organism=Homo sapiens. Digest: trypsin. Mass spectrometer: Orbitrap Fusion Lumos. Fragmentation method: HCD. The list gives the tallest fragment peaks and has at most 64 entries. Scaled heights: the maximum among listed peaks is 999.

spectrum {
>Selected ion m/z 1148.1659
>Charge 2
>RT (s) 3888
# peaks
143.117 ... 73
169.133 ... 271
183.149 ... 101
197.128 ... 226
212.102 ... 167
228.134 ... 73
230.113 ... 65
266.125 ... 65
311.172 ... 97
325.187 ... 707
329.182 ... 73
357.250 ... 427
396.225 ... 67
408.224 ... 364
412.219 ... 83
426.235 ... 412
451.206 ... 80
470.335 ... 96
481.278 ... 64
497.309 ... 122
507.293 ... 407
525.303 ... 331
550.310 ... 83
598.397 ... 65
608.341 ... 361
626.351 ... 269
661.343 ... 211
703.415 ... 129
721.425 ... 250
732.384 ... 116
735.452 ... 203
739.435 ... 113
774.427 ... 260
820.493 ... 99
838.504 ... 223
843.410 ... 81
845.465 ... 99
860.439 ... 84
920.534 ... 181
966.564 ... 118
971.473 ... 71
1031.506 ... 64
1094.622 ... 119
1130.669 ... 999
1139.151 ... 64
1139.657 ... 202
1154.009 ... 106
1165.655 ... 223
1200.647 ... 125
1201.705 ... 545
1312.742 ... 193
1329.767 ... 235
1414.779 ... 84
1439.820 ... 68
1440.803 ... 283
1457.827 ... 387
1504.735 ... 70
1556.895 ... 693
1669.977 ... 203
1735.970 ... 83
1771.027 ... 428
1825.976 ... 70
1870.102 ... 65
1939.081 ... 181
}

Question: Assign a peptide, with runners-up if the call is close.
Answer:
  PVQTVTIVQQAPLGQHQLPIK [high, 99%]

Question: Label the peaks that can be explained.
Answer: [(357.250, "y(3)"), (470.335, "y(4)"), (598.397, "y(5)"), (735.452, "y(6)"), (920.534, "y(8)"), (1130.669, "y(10)"), (1201.705, "y(11)"), (1329.767, "y(12)"), (1457.827, "y(13)"), (1556.895, "y(14)"), (1669.977, "y(15)"), (1771.027, "y(16)"), (1870.102, "y(17)"), (197.128, "b(2)"), (325.187, "b(3)"), (426.235, "b(4)"), (525.303, "b(5)"), (626.351, "b(6)"), (739.435, "b(7)"), (838.504, "b(8)"), (966.564, "b(9)"), (1094.622, "b(10)"), (1165.655, "b(11)"), (1939.081, "b(18)"), (1312.742, "y(12)-NH3"), (1440.803, "y(13)-NH3"), (408.224, "b(4)-H2O"), (507.293, "b(5)-H2O"), (608.341, "b(6)-H2O"), (721.425, "b(7)-H2O"), (820.493, "b(8)-H2O"), (169.133, "a(2)"), (497.309, "a(5)"), (1139.151, "prec-H2O++"), (1139.657, "prec-NH3++"), (212.102, "internal QT-H2O"), (228.134, "internal VQ"), (230.113, "internal QT"), (266.125, "internal QH"), (311.172, "internal VQT-H2O"), (329.182, "internal VQT"), (396.225, "internal PLGQ"), (451.206, "internal GQHQ"), (661.343, "internal PLGQHQ")]

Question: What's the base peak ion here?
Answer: The ion y(10) gives the peak at m/z 1130.669; it corresponds to the last 10 residues (PLGQHQLPIK), charge 1+.

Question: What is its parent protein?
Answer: Forkhead box protein K2 (FOXK2, Q01167), residues 553 to 573.

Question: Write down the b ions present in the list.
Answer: b2, b3, b4, b5, b6, b7, b8, b9, b10, b11 and b18.